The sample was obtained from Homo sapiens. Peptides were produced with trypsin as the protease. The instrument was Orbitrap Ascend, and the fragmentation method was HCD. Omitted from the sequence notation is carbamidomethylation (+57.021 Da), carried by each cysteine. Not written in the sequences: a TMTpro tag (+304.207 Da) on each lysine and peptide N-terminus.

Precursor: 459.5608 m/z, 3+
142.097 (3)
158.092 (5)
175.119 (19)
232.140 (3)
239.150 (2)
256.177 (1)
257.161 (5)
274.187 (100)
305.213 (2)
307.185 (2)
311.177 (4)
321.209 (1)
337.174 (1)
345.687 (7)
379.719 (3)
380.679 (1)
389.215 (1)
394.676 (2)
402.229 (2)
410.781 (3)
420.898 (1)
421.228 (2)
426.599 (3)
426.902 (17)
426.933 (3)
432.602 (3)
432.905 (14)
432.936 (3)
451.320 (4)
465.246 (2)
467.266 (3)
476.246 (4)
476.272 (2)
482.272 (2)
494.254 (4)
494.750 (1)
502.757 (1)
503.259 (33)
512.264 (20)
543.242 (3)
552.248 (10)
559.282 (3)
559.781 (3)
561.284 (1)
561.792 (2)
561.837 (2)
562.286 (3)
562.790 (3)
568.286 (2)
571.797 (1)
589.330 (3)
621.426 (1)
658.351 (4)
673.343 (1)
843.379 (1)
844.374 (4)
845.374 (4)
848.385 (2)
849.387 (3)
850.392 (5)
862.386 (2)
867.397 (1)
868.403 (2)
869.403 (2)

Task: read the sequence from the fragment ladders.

The 3+ precursor at m/z 459.5608 corresponds to a neutral mass of 1375.661 Da.

y ions: C-terminus first, starting mass water plus a proton (19.018):
y1 175.119: +156.101 = R
y2 274.187: +99.068 = V
y3 389.215: +115.028 = D
y4 476.246: +87.031 = S
y5 589.330: +113.084 = L/I
Mass difference, last y ion to MH+: 787.34 = an open gap

Combined: <gap 787.34>LSDVR. These steps give only the mass of each gap. Each L may be isoleucine.

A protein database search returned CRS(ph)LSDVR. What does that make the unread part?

787.34: (tmtpro)-C(cam)RS(ph), 787.337 by calculation
Total: 1375.660 Da calculated, 1375.661 Da from the precursor.

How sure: 0.99
Ions assigned: 274.187: y2; 503.259: b6-H3PO4 2+; 175.119: y1; 426.902: prec-H3PO4 3+; 552.248: b6 2+; 345.687: b3-H3PO4 2+; 158.092: y1-NH3; 257.161: y2-NH3; 311.177: b2 2+; 658.351: y6-H3PO4; 476.246: y4; 589.330: y5; 543.242: b6-H2O 2+; 402.229: b4-H3PO4 2+; 465.246: b1; 394.676: b3 2+; 305.213: tag ion; 256.177: y2-H2O; 389.215: y3